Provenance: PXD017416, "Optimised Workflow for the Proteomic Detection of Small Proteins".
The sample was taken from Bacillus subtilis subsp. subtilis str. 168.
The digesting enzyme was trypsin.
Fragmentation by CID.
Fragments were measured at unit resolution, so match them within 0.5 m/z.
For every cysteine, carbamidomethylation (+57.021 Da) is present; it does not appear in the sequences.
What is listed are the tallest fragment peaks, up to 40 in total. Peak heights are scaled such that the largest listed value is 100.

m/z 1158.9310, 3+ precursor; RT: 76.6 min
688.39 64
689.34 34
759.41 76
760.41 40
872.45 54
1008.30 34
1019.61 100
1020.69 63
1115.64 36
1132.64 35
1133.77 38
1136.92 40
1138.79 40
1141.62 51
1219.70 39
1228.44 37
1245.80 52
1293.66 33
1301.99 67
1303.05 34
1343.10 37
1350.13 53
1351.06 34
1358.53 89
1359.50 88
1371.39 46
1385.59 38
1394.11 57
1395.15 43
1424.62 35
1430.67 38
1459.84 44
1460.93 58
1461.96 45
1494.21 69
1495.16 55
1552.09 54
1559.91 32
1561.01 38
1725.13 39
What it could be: {"DRIIM[Oxidation]LGSAIDDNVAN[Deamidated]SIVSQLLFLAAEDPEK": "doubtful, 20%", "DRIIM[Oxidation]LGSAIDDN[Deamidated]VANSIVSQLLFLAAEDPEK": "doubtful, 10%"}
These differ only in where the modification sits.
Annotated peaks, taking the likeliest candidate:
688.39  y6
689.34  y6 isotope
759.41  y7
760.41  y7 isotope
872.45  y8
1008.30  b19++
1019.61  y9
1020.69  y9 isotope
1115.64  b21++
1132.64  y10
1245.80  y11
1460.93  y13
1461.96  y13 isotope
1494.21  b28++
1552.09  b29++
1559.91  y14
1561.01  y14 isotope